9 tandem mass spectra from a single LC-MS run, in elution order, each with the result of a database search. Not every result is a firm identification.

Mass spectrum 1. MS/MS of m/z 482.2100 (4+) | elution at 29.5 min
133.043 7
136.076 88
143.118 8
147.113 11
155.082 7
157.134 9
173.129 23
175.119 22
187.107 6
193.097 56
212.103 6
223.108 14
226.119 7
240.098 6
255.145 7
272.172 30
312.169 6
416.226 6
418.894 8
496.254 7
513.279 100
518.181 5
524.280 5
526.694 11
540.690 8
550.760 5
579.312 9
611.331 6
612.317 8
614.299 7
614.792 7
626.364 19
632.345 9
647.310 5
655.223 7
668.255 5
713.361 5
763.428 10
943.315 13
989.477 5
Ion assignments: y1 +R (175.119), y2 +P (272.172), y4 +SG (416.226), y5 +P (513.279), y6 +L (626.364), y7 +H (763.428), y7^3 (255.145), y12^2 (647.310), y3-NH3 (312.169), y5-NH3 (496.254), a2 (193.097), internal-GP (155.082), C(cam) immonium (133.043), Y immonium (136.076)
Candidate sequences: {"GYC[Carbamidomethyl]DHGGQC[Carbamidomethyl]QHLPSGPR": "high"}
Modifications: carbamidomethylation on C3 and carbamidomethylation on C9; Organism: Homo sapiens; Residues whose order the peaks leave open: G1-H5, G6-Q10, S14-G15

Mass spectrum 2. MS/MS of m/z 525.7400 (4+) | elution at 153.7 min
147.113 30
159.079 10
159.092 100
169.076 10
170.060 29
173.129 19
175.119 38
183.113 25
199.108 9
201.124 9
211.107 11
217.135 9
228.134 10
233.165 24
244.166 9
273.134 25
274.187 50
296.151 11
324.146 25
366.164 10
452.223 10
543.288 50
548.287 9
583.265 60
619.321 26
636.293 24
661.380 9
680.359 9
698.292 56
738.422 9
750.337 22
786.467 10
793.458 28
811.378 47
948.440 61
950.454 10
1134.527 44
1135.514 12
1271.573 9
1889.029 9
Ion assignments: y1 +R (175.119), y3 +YN (452.223), y4 +M (583.265), y5 +D (698.292), y6 +L (811.378), y7 +H (948.440), y9 +HW (1271.573), y9^2 (636.293), y11^2 +PM (750.337), b2 +LN (228.134), b2-NH3 (211.107), internal-HW-CO (296.151), internal-HW (324.146), W immonium (159.092)
Candidate sequences: {"LNWGEPMHWHLDMYNR isolated at M+1": "fairly high"}
Modifications: none; Organism: Homo sapiens; Residues whose order the peaks leave open: L1-N2, W3-E5, P6-M7, H8-W9, Y14-N15

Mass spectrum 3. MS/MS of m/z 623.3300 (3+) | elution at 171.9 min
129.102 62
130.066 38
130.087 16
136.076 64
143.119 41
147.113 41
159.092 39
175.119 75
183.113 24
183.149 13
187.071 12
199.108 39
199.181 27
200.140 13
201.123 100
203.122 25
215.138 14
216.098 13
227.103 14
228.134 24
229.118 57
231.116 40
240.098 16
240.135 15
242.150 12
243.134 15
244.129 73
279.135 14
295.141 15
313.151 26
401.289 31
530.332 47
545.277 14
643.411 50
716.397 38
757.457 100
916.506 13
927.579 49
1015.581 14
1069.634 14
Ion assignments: y1 +R (175.119), y3 +II (401.289), y4 +E (530.332), y5 +L (643.411), y6 +N (757.457), y8 +GI (927.579), y10 +AA (1069.634), b2 +DL (229.118), a2 (201.123), internal-AGI (242.150), internal-PSQ-H2O (295.141), internal-PSQ (313.151)
Candidate sequences: {"DLEQ[Deamidated]PSQAAGINLEIIR": "low", "DLEQPSQ[Deamidated]AAGINLEIIR": "low"}
Organism: Homo sapiens

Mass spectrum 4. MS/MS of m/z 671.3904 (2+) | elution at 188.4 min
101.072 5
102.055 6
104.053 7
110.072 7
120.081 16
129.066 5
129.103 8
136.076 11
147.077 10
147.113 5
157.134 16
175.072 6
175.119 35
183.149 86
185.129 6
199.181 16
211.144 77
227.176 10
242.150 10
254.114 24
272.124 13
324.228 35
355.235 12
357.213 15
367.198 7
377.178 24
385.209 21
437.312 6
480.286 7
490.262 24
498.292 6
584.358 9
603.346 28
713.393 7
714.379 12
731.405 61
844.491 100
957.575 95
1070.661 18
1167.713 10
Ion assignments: y1 +R (175.119), y3 +SD (377.178), y4 +L (490.262), y5 +L (603.346), y6 +Q (731.405), y7 +I (844.491), y8 +I (957.575), y9 +I (1070.661), y10 +P (1167.713), y10^2 (584.358), b2 +SS (175.072), b3 +P (272.124), b4 +I (385.209), b5 +I (498.292), y6-H2O (713.393), y6-NH3 (714.379), b3-H2O (254.114), b4-H2O (367.198), b5-H2O (480.286), a2 (147.077), a4 (357.213), internal-PI-CO (183.149), internal-II-CO (199.181), internal-PI (211.144), internal-II (227.176), internal-IQ (242.150), internal-PII (324.228), internal-IIQ (355.235), internal-PIII (437.312), Q immonium (101.072)
Candidate sequences: {"SSPIIIQLLSDR": "high"}
Modifications: none; Organism: Homo sapiens; Residues whose order the peaks leave open: S10-D11

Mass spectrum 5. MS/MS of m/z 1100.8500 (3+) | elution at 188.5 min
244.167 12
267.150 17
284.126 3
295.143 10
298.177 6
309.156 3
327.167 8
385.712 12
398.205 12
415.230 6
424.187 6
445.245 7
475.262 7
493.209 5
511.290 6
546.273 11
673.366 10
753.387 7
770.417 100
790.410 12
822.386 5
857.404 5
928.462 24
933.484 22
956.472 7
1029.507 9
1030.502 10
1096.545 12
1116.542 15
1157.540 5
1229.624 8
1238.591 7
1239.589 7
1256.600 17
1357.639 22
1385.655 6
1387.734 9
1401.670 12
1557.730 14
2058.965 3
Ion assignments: y4 (475.262), y6 +PT (673.366), y7 +P (770.417), y7^2 (385.712), y8 +Y (933.484), y9 +Y (1096.545), y11 +TC[Carbamidomethyl] (1357.639), b3 +SPI (298.177), b4 +F (445.245), b8 (857.404), b9 +V (956.472), b11 +NS (1157.540), b13 +VE (1385.655), y7-NH3 (753.387), b12-NH3 (1239.589), internal-GPE (284.126), internal-YYP (424.187)
Candidate sequences: {"SPIFGPEEVNSVEGN[Deamidated]SVSITC[Carbamidomethyl]YYPPTSVNR": "medium", "SPIFGPEEVNSVEGNSVSITC[Carbamidomethyl]YYPPTSVNR isolated at M+1": "very low"}
Organism: Homo sapiens

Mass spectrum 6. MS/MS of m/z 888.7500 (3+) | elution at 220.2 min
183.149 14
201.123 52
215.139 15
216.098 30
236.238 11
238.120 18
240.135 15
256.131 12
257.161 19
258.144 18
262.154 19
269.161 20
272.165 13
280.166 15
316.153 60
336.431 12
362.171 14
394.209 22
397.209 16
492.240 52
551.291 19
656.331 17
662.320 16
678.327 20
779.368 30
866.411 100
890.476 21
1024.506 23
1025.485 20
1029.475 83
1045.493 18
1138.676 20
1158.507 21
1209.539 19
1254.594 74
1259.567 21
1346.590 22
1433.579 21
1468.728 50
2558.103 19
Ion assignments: y2 +SR (262.154), y4 +TE (492.240), y5 +W (678.327), y6 +T (779.368), y7 +S (866.411), y8 +Y (1029.475), y9 +E (1158.507), y10 +T (1259.567), y11 +S (1346.590), b3 +ALS (272.165), internal-SPA-H2O (238.120), internal-SPA (256.131)
Candidate sequences: {"ALSPAFELSQWSSTEYSTWTESR isolated at M+1": "fairly high"}
Modifications: none; Organism: Homo sapiens; Residues whose order the peaks leave open: A1-S3, P4-S12, T20-E21, S22-R23

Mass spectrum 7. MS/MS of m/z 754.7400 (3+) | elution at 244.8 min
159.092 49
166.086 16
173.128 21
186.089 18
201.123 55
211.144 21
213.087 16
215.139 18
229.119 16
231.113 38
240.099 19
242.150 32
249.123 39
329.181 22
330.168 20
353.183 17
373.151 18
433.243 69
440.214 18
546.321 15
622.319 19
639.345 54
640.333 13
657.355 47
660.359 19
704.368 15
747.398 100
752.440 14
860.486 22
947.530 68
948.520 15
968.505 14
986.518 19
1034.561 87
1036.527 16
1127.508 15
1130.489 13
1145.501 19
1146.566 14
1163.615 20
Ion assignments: y4 (433.243), y5 +L (546.321), y6 +N (660.359), y7 +S (747.398), y8 +I (860.486), y9 +S (947.530), y10 +S (1034.561), b6 (657.355), b9 +ITD (986.518), y2-NH3 (201.123), y3-NH3 (329.181), b2-NH3 (240.099), b3-NH3 (353.183), b4-NH3 (440.214), b6-H2O (639.345), b6-NH3 (640.333), b7-H2O (752.440), b9-H2O (968.505), internal-IT (215.139), internal-DL (229.119), internal-QL (242.150), internal-ITD (330.168)
Candidate sequences: {"QQLSSLITDLQSSISNLSQAK isolated at M+1": "fairly high"}
Modifications: none; Organism: Homo sapiens; Residues whose order the peaks leave open: Q1-L6, I7-D9, L10-Q11, S18-K21

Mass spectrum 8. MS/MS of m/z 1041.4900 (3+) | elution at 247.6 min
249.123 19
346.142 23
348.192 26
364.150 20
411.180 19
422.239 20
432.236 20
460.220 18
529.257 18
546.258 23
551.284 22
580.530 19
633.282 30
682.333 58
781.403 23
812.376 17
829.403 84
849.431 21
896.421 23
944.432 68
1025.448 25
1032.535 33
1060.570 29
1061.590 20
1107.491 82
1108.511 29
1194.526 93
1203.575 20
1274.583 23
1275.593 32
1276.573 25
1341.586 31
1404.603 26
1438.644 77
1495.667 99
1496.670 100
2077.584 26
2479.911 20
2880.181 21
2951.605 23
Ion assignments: y3 +WAR (432.236), y5 +SY (682.333), y6 +F (829.403), y7 +D (944.432), y8 +Y (1107.491), y9 +S (1194.526), y10 +F (1341.586), y11 +P (1438.644), y12 +G (1495.667), y13^2 +Q (812.376), internal-MVD (346.142), internal-PPVQ (422.239), internal-PPVQE (551.284), y12 isotope (1496.670)
Candidate sequences: {"MTKPPVQEMVDELQGPFSYDFSYWAR isolated at M+1": "fairly high"}
Modifications: none; Residues whose order the peaks leave open: M1-L13, S22-Y23, W24-R26

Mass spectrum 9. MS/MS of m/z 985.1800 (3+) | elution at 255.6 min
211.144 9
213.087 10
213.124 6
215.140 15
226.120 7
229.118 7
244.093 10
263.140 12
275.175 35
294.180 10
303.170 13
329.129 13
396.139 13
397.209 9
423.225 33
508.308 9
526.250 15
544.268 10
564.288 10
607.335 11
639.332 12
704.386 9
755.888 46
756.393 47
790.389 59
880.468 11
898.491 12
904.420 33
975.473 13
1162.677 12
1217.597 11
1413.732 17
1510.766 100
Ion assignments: y4 (564.288), y6 +PE (790.389), y7 +N (904.420), y8 +A (975.473), y10 +EL (1217.597), y12 +PV (1413.732), y13 +P (1510.766), y13^2 (755.888), b5 (544.268), b9 (898.491), b5-H2O (526.250), b6-H2O (639.332), b9-H2O (880.468), internal-TI (215.140), internal-VE (229.118), internal-EN (244.093), internal-VPP (294.180), internal-PPVE (423.225), y13^2 isotope (756.393)
Candidate sequences: {"EAIETIVAAMSNLVPPVELANPENQFR isolated at M+1": "fairly high"}
Modifications: none; Organism: Homo sapiens; Residues whose order the peaks leave open: E1-T5, I6-A9, M10-V14, P16-V17, E18-L19, P22-E23, N24-R27

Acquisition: Organism of origin: Homo sapiens. Experimental condition: material: colon mucosa biopsy (sigmoid); clinical group: ulcerative colitis (non-inflamed tissue); method: nanoLC C18, Q Exactive Plus, positive DDA, label-free. Protease for the digest: trypsin. The fragments were produced by HCD.